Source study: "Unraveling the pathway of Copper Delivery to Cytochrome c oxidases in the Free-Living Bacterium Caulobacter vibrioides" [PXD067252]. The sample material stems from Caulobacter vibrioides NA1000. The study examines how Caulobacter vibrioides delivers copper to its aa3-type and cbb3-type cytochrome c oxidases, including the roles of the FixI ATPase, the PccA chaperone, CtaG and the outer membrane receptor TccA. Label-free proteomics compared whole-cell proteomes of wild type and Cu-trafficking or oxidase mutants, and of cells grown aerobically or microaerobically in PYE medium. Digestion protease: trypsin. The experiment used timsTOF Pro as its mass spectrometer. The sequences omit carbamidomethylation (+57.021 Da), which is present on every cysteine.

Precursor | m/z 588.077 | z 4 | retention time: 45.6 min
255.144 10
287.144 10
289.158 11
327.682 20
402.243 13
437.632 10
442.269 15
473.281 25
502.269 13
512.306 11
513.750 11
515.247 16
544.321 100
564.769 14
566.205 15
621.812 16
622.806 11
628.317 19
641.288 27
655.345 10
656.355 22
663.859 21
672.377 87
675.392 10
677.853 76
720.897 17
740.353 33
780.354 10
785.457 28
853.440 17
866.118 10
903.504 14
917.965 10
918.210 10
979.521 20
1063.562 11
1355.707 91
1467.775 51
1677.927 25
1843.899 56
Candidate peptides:
1) MKELIPQHMFVIPIQAAIGGR - very strong
Modifications: none | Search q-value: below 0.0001 | From protein: Elongation factor 4 (lepA, B8H2Z7)
Annotation:
  289.16 y3
  402.24 y4
  473.28 y5
  502.27 b4
  544.32 y6
  628.32 b10(2+)
  641.29 int(PQHMF)
  655.35 y7-17
  672.38 y7
  677.85 b11(2+)
  740.35 int(PQHMFV)
  785.46 y8
  903.50 b15(2+)
  1467.78 b12
  1677.93 b14